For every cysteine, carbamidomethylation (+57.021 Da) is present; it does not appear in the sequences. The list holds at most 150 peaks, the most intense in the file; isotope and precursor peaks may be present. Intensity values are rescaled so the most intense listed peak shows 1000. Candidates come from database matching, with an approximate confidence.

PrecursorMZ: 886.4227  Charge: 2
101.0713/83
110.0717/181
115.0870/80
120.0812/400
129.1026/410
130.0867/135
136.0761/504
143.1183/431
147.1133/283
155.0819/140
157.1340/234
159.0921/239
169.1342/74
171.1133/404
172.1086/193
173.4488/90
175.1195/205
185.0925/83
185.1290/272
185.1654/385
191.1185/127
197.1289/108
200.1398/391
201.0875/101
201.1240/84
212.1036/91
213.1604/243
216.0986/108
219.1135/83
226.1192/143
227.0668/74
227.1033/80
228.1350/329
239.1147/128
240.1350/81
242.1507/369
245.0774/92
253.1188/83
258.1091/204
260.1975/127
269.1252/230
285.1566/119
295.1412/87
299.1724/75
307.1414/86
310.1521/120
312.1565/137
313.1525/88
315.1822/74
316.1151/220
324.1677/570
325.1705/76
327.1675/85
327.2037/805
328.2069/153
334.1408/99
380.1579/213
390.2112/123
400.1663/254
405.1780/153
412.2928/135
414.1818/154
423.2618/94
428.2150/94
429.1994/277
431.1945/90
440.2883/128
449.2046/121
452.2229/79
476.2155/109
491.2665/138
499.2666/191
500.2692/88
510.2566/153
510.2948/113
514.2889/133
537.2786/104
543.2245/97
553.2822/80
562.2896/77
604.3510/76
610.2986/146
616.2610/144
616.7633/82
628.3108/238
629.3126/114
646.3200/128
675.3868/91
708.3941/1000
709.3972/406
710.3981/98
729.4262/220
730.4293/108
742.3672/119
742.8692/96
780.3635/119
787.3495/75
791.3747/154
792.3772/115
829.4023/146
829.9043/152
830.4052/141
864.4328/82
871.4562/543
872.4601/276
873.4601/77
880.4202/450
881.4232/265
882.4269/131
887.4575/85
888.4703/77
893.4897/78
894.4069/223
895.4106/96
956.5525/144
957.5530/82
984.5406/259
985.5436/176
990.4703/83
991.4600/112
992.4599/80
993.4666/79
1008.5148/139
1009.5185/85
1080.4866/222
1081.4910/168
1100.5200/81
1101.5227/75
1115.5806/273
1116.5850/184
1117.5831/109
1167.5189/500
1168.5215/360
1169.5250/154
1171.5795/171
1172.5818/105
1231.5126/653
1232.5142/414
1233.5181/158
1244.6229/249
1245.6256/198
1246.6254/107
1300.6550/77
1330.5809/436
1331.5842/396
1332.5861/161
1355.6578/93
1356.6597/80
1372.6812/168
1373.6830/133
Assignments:
| m/z | ion |
|---|---|
| 101.07 | imm(Q) |
| 129.10 | y1-H2O |
| 130.09 | y1-NH3 |
| 136.08 | imm(Y) |
| 147.11 | y1 |
| 212.10 | b3 |
| 260.20 | y2 |
| 269.13 | b4 |
| 400.17 | b5 |
| 414.18 | int PGMQ |
| 423.26 | y3 |
| 449.20 | int YPTS |
| 510.29 | y4 |
| 543.22 | int PGMQE |
| 562.29 | int PTSYI |
| 708.39 | y6 |
| 709.40 | y6+i |
| 710.40 | y6+2i |
| 829.40 | y14^2 |
| 829.90 | y14^2+i |
| 830.41 | y14^2+2i |
| 871.46 | y7 |
| 872.46 | y7+i |
| 873.46 | y7+2i |
| 984.54 | y8 |
| 985.54 | y8+i |
| 1115.58 | y9 |
| 1116.59 | y9+i |
| 1117.58 | y9+2i |
| 1244.62 | y10 |
| 1245.63 | y10+i |
| 1246.63 | y10+2i |
| 1355.66 | y11-NH3 |
| 1356.66 | y11-NH3+i |
| 1372.68 | y11 |
| 1373.68 | y11+i |
Sequence: GGPGMQEMLYPTSYIK [high]
Chemical formula: C79H122N18O24S2; Monoisotopic mass: 1770.8321 Da; Error: -0.7 ppm; Intensity explained: 28%; Bonds covered: 13 of 15; Order not fixed by the main ion series: P11-T12

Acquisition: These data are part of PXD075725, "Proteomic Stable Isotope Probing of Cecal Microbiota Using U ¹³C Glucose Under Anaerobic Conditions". Proteomic stable isotope probing was used to identify active members of mouse cecal microbiota that assimilate carbon from glucose. Cecal microbiota were incubated anaerobically in deoxygenated M9 medium with 100% U-13C glucose, and proteins were analysed by metaproteomics to measure 13C incorporation. Recorded for this sample: organism: mouse cecal microbiota; treatment: 100% U-13C glucose labelling; medium: deoxygenated M9 medium with 0.3 g/L sodium thioglycolate; setting: anaerobic incubation. Digestion of the proteins employed trypsin. The instrument was Orbitrap Fusion Lumos, and the fragmentation method was HCD.